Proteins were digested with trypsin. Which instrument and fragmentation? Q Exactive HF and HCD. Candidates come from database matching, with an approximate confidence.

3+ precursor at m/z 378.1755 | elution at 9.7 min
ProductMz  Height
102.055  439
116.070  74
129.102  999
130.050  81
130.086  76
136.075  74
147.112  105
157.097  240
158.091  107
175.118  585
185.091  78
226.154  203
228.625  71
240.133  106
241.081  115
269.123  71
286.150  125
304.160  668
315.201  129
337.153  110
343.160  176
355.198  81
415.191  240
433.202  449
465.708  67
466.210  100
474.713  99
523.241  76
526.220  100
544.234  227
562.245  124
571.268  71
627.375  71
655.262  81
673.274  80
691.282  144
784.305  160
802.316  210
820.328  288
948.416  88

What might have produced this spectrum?
SPKEEEEER [99%]

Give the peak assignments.
y1 = 175.118 | y2 = 304.160 | y3 = 433.202 | y4 = 562.245 | y5 = 691.282 | y6 = 820.328 | y7 = 948.416 | y7(2+) = 474.713 | y8(2+) = 523.241 | b2 = 185.091 | b3(2+) = 157.097 | b5 = 571.268 | y1-17 = 158.091 | y2-18 = 286.150 | y3-18 = 415.191 | y4-18 = 544.234 | y5-18 = 673.274 | y6-18 = 802.316 | y7-18(2+) = 465.708 | int(PK) = 226.154 | int(PKE) = 355.198 | imm. E = 102.055

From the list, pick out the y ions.
y1, y2, y3, y4, y5, y6, y7 and y8.

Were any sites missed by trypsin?
1, namely after K3.